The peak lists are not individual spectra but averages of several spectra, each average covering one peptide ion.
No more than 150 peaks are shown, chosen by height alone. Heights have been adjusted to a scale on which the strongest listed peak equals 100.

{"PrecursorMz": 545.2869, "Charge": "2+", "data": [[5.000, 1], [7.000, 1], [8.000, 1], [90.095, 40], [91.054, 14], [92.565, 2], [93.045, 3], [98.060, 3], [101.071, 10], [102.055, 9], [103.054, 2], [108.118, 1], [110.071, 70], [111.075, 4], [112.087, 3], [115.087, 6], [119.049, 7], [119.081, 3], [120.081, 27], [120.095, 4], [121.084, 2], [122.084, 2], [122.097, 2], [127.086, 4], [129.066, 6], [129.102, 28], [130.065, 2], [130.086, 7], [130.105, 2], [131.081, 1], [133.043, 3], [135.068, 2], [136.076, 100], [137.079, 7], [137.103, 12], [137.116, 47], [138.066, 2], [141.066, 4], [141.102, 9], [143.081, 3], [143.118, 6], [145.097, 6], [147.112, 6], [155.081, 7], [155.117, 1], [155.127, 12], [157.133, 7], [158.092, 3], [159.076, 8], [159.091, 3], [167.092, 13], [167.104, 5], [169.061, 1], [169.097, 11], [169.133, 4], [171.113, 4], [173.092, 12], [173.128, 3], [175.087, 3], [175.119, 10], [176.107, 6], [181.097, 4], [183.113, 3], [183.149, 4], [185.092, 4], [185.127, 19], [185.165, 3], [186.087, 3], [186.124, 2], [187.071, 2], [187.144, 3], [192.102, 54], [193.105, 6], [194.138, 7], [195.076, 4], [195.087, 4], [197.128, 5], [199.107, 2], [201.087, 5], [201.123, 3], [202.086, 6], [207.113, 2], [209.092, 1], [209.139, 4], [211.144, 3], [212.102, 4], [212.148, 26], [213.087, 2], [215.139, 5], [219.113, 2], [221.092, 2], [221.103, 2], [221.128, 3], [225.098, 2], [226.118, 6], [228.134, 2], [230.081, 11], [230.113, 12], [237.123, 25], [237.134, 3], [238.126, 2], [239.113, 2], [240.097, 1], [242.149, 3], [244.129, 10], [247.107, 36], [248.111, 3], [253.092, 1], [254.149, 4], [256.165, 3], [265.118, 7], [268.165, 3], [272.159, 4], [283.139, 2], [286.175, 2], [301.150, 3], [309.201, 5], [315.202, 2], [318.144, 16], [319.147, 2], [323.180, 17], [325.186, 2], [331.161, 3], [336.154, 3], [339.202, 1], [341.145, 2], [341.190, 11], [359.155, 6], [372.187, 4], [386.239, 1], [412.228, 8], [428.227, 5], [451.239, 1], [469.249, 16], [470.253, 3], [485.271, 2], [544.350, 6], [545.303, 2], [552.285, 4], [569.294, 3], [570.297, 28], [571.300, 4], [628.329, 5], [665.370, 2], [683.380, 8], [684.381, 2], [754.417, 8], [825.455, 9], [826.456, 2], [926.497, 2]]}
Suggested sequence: YTAAITGAEGK[+8.0142] - secure
Modifications: a heavy SILAC label on K11 | Elemental formula: C41[13C]6H76N10[15N]2O17 | Intensity explained: 43% | Backbone bonds with an ion: 10 of 10 | Source protein: Small ribosomal subunit protein bS6 (rpsF, P02358) | Residues: 25-35 | Organism: Escherichia coli
Fragment matches: 136.076 immonium Y, 137.116 y1-H2O, 247.107 b2-H2O, 570.297 y6, 212.148 y2, 237.123 a2, 323.180 y3-H2O, 469.249 y5, 318.144 b3-H2O, 155.127 y1, 230.113 int. TGA, 341.190 y3, 244.129 int. TAA, 102.055 immonium E, 825.455 y9, 754.417 y8, 683.380 y7, 412.228 y4, 265.118 b2, 194.138 y2-H2O, 137.079 immonium Y isotope, 359.155 int. TGAE, 226.118 int. TAA-H2O, 254.149 int. ITG-H2O, 212.102 int. TGA-H2O, 272.159 int. ITG, 552.285 y6-H2O, 571.300 y6 isotope, 336.154 b3, 248.111 b2-H2O isotope, 268.165 int. AIT-H2O, 470.253 y5 isotope, 256.165 int. AAI, 238.126 a2 isotope, 826.456 y9 isotope, 926.497 y10, 286.175 int. AIT, 665.370 y7-H2O, 684.381 y7 isotope, 319.147 b3-H2O isotope, 451.239 y5-H2O

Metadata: organism=Escherichia coli. The peptide ions were fragmented by HCD.